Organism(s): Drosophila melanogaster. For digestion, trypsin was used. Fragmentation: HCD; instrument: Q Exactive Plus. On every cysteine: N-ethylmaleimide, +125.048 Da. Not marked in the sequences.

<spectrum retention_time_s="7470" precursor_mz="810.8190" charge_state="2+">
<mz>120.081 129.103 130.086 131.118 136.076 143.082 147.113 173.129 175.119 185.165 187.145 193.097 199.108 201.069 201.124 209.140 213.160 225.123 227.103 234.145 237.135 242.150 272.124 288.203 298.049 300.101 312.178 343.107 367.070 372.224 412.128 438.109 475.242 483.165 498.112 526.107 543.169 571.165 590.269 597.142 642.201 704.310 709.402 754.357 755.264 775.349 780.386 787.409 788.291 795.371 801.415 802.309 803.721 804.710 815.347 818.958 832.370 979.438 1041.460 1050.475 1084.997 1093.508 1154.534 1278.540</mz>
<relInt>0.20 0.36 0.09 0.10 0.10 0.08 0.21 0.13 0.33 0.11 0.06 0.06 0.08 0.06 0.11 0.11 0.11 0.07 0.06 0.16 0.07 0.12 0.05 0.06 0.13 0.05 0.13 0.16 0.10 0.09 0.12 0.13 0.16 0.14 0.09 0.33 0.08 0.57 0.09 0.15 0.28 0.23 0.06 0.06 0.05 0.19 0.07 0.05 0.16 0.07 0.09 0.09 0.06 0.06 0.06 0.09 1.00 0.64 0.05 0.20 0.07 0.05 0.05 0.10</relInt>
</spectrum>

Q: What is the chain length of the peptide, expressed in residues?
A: Its length is 12 residues.

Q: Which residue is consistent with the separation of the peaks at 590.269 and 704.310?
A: The gap amounts to 114.041; the matching residue is asparagine (N) at residue mass 114.043.

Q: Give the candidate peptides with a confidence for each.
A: CNCAFGANDYHR
Confidence: 99%

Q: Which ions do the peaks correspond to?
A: y7 832.370, y8 979.438, b3 571.165, y1 175.119, b4 642.201, y5 704.310, y9 1050.475, Imm-F 120.081, y6 775.349, b2 343.107, y3 475.242, y2 312.178, Imm-Y 136.076, y10 1278.540, y4 590.269, parent-17^2 802.309, a3 543.169, y7-17 815.347, a1 201.069, internal CA 300.101